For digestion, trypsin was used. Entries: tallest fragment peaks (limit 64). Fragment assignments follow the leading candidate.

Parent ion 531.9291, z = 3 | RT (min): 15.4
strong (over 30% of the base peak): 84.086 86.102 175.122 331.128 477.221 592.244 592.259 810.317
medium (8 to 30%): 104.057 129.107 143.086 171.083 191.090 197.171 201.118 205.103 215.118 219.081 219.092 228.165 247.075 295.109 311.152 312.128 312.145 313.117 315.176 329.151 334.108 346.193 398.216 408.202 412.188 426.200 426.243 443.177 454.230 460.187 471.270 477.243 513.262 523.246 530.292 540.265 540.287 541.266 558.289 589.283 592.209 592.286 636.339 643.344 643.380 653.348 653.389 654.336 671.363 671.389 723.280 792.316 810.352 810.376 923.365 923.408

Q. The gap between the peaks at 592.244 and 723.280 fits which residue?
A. Subtraction gives 131.036, which matches the residue mass of methionine (M) (131.040).

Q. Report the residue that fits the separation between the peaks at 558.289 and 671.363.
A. Observed 113.074, residue mass 113.084, matched to leucine or isoleucine (L/I).

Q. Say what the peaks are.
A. 175.122 is y1, 346.193 is y3, 477.221 is y4, 592.244 is y5, 723.280 is y6, 810.317 is y7, 923.408 is y8, 228.165 is b2, 471.270 is b4, 558.289 is b5, 671.363 is b6, 215.118 is y2-17, 329.151 is y3-17, 460.187 is y4-17, 792.316 is y7-18, 454.230 is b4-17, 540.287 is b5-18, 541.266 is b5-17, 653.348 is b6-18, 654.336 is b6-17, 530.292 is a5, 643.380 is a6, 201.118 is internal-SL, 219.081 is internal-SM, 247.075 is internal-MD, 313.117 is internal-ENS-18, 331.128 is internal-ENS, 334.108 is internal-SMD

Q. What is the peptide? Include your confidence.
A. KVENSLISMDMNGR
Confidence in the match: 99%

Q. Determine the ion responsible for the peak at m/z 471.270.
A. m/z 471.270, ion b4, the first 4 residues (KVEN), charge 1+.

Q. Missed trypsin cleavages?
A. Cleavage was missed after K1, for a total of 1.